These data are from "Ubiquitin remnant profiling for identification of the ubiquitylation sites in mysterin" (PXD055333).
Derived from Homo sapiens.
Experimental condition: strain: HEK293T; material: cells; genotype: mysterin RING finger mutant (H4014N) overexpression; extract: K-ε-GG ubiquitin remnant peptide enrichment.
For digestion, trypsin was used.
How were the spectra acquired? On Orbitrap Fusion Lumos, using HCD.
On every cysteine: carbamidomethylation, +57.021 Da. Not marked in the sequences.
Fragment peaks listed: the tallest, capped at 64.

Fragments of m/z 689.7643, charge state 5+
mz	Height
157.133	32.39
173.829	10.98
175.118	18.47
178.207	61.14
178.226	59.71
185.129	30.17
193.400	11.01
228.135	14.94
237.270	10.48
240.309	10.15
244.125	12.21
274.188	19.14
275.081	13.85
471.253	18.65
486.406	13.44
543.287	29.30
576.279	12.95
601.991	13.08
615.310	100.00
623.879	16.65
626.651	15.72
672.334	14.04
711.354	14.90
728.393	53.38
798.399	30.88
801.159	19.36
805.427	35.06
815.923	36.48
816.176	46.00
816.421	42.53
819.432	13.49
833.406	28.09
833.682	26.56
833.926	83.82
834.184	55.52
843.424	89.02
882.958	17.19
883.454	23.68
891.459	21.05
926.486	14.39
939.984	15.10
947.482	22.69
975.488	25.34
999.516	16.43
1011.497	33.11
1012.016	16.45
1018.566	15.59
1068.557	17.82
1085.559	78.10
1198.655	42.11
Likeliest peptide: IANCIVHSTDKGPNSALVQQLIK[GG]DLPDEVR, probable, 90%
PTMs: a diglycine remnant of ubiquitin on K23
Elemental formula: C147H246N44O49S
Precursor mass error: +0.6 ppm
Backbone bonds with an ion: 9 of 29
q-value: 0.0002
Taxon: Homo sapiens
Fragment matches: 175.12 y1, 274.19 y2, 615.31 y5, 728.39 y6, 843.42 y7, 1085.56 y8, 543.29 y8^2+, 185.13 b2, 833.41 b16^2+, 626.65 b18^3+, 157.13 a2